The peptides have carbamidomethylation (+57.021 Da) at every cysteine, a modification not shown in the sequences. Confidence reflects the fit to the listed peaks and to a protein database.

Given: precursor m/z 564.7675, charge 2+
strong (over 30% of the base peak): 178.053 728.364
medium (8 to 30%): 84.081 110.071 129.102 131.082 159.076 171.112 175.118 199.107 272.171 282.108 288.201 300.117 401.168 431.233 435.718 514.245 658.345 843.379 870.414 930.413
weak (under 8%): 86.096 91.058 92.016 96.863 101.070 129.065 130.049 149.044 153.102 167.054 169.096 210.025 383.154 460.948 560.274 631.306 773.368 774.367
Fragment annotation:
y(1) +R	175.12
y(4) +QGA	431.23
y(5) +E	560.27
y(6) +A	631.31
y(7) +P	728.36
y(8) +D	843.38
y(9) +S	930.41
y(10)^2 +P	514.25
b(2) +TP	199.11
b(4) +SD	401.17
b(4)-H2O	383.15
a(2)	171.11
internal GA	129.07
internal PA	169.10
internal PSD-H2O	282.11
internal PSD	300.12
imm(Q)	101.07
Possible peptides:
  TPSDPAEQGAR (0.99)
Formula: C45H73N15O19 | Calculated monoisotopic mass: 1127.5207 Da | Mass error: -0.2 ppm | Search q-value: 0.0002 | Species: Mus musculus

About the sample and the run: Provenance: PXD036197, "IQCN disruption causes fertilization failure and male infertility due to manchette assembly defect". The sample was sourced from Mus musculus. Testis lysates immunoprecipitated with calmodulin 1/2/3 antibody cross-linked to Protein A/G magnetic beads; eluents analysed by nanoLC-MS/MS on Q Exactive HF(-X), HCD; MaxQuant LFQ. Sample conditions: strain: C57BL/6J; material: testis; time: 8 weeks of age; extract: calmodulin immunoprecipitation eluate. The protease here was trypsin. The peptides were measured on Q Exactive HF. These are deconvoluted peaks, so an ion of higher charge, the precursor included, can appear at its 1+ m/z.